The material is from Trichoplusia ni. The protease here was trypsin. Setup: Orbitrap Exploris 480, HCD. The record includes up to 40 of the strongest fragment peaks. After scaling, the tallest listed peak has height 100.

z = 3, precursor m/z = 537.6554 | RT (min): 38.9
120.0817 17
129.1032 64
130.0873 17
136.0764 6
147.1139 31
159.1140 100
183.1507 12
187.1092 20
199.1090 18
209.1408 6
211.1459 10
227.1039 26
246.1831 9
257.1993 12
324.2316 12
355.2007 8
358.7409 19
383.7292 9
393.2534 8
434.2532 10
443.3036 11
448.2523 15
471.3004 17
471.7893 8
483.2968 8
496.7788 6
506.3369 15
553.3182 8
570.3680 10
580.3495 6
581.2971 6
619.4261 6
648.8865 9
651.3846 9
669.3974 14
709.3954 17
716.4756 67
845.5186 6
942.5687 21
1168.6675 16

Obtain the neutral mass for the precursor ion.
The calculation (m/z − 1.00728) × 3 returns 1609.944 Da.

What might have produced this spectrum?
SVKKPEPEPILFVK, 99%

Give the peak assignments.
159.11 → a2
716.48 → y6
129.10 → y1-H2O
147.11 → y1
227.10 → internal PE
942.57 → y8
187.11 → b2
358.74 → y6²⁺
199.11 → internal PE-CO
471.30 → internal PILF
120.08 → Imm-F
130.09 → y1-NH3
1168.67 → y10
448.25 → b8²⁺
506.34 → y4
669.40 → b6
324.23 → internal PIL
257.20 → internal KK
183.15 → internal PI-CO
443.30 → b4
570.37 → internal PILFV
211.15 → internal PI
246.18 → y2
648.89 → y11²⁺
651.38 → b6-H2O
383.73 → b7²⁺
393.25 → y3
483.30 → internal KKPE
553.32 → b10²⁺
471.79 → y8²⁺
355.20 → internal KPE
619.43 → y5
496.78 → b9²⁺
845.52 → y7